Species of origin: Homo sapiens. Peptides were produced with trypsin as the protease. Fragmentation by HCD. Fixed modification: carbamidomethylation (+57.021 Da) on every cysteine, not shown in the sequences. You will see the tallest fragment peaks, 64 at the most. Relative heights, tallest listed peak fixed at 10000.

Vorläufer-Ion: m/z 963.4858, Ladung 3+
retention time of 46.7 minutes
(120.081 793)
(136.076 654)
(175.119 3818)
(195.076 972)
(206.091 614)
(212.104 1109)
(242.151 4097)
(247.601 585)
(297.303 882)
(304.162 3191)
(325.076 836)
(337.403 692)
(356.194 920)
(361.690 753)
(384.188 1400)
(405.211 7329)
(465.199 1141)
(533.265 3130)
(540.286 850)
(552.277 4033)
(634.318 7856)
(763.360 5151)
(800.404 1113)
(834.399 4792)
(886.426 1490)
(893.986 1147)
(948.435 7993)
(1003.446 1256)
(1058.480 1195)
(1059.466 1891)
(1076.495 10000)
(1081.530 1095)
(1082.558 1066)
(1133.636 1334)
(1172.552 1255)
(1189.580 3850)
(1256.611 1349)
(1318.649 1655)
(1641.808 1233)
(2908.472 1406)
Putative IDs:
  NPATSVTSQGTQTLALQLQNAETQTER isolated at M+1, 0.90
Modified residues: none; Calculated mass: 2886.4319 Da; Species: Homo sapiens; Order not shown by the fragments: N1-P2, A3-T4, S5-Q9, G10-Q12, T13-Q17
Fragment assignments:
1076.50 y9
948.44 y8
634.32 y5
405.21 y3
763.36 y6
834.40 y7
242.15 internal LQ
552.28 b6-H2O
1189.58 y10
175.12 y1
304.16 y2
533.27 y4
1059.47 y9-NH3
886.43 b9
384.19 b4
1172.55 b12
1058.48 y9-H2O
212.10 b2
195.08 b2-NH3
356.19 a4